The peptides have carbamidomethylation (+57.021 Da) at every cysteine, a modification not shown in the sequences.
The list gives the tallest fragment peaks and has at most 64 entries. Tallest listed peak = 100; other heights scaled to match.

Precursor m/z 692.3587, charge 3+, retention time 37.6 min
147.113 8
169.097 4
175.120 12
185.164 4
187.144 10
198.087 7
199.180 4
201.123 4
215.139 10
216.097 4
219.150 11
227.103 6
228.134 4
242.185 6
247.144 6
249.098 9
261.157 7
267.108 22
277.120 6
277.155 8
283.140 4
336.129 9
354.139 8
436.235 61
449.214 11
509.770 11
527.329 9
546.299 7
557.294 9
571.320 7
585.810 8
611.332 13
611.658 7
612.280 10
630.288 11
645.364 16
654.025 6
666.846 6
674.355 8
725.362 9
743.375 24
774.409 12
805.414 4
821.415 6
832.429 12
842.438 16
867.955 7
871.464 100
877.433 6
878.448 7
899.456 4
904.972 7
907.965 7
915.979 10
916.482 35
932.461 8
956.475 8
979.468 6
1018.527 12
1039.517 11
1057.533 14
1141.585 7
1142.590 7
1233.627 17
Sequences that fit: {"EHSIYLVGGTFPEVENKR": 0.99}
Formula: C93H143N25O29
Calculated mass: 2074.0484 Da
Error: +2.8 ppm
Bonds covered: 13 of 17
From protein: omega-amidase (PSYICH_LOCUS385, A0A9P0CJT4)
Protein positions: 77-94
Neutral mass: 2074.054 Da
Residues the ladder does not order: E1-H2, I4-Y5, E15-K17
Fragment ions:
| m/z | ion |
|---|---|
| 175.120 | y1 |
| 198.087 | internal GGT-H2O |
| 201.123 | internal SI |
| 216.097 | internal GGT |
| 227.103 | internal PE |
| 249.098 | b2-H2O |
| 267.108 | b2 |
| 277.155 | internal IY |
| 336.129 | b3-H2O |
| 354.139 | b3 |
| 436.235 | y7++ |
| 449.214 | b4-H2O |
| 509.770 | y8++ |
| 546.299 | y4 |
| 612.280 | b5-H2O |
| 630.288 | b5 |
| 645.364 | y5 |
| 666.846 | y12++ |
| 725.362 | b6-H2O |
| 743.375 | b6 |
| 774.409 | y6 |
| 842.438 | b7 |
| 871.464 | y7 |
| 899.456 | b8 |
| 904.972 | y16++ |
| 956.475 | b9 |
| 1018.527 | y8 |
| 1039.517 | b10-H2O |
| 1057.533 | b10 |
| 1233.627 | y11 |

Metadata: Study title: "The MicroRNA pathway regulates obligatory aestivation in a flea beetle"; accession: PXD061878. Species: Psylliodes chrysocephalus. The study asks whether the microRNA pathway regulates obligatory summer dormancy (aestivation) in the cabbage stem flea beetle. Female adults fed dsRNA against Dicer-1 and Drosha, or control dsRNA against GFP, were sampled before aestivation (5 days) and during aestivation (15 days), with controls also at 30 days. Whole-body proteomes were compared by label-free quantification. The digestion used trypsin. MS instrument: Q Exactive | fragmentation: HCD.